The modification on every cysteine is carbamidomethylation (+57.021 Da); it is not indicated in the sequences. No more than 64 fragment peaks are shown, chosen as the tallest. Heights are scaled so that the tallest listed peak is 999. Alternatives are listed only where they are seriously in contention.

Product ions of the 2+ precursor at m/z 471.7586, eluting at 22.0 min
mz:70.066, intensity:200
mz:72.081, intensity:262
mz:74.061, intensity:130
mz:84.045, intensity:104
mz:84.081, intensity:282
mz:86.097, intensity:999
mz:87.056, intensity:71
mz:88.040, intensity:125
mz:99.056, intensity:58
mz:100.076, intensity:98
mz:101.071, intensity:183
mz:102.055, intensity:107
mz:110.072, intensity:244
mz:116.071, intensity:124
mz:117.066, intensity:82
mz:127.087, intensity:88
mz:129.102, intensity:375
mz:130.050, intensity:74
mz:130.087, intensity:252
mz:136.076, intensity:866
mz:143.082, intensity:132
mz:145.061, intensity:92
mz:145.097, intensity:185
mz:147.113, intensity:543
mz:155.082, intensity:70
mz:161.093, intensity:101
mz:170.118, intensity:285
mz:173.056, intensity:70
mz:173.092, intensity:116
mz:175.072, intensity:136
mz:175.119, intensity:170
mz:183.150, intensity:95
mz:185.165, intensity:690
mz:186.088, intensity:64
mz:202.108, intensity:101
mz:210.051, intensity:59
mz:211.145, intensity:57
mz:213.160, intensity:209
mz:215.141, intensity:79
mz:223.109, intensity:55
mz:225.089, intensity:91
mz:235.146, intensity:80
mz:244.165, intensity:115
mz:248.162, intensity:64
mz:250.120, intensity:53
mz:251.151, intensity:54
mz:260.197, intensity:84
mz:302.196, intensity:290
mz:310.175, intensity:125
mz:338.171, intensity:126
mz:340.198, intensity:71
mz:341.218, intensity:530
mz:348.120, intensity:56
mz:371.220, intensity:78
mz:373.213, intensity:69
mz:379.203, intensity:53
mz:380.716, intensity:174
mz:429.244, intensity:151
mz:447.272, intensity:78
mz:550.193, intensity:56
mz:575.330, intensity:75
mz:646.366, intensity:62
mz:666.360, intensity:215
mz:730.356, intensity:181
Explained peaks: 86.097 (imm L/I); 185.165 (a2); 147.113 (y1); 341.218 (y3); 129.102 (y1-H2O); 84.081 (imm K-NH3); 72.081 (imm V); 130.087 (y1-NH3); 666.360 (y7-CH4SO); 213.160 (b2); 70.066 (imm P); 101.071 (imm Q); 730.356 (y7); 244.165 (y2); 84.045 (imm Q-NH3)
Match: IVGQGM[+15.9949]PPK
Est. probability: 95%
Modified residues: oxidation on M6; Elemental formula: C41H71N11O12S; Bond coverage: 4 of 8; Protein: RNA helicase (vbh-1, Q65XX1); Organism: Caenorhabditis elegans; Neutral mass: 941.503 Da; Order not shown by the fragments: I1-V2, G3-M6

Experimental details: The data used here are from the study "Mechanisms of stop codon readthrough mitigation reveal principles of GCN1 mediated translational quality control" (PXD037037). Species listed for the study: Caenorhabditis elegans and Homo sapiens. Worm lysates were used for GFP-Trap or UV-crosslinked biotinylated-probe mRNA pull-down. Bound proteins were digested on-bead with the iST kit (trypsin) and measured label-free on a Q Exactive HF. Enzyme used for proteolysis: trypsin. Instrument and fragmentation method: Q Exactive HF, HCD.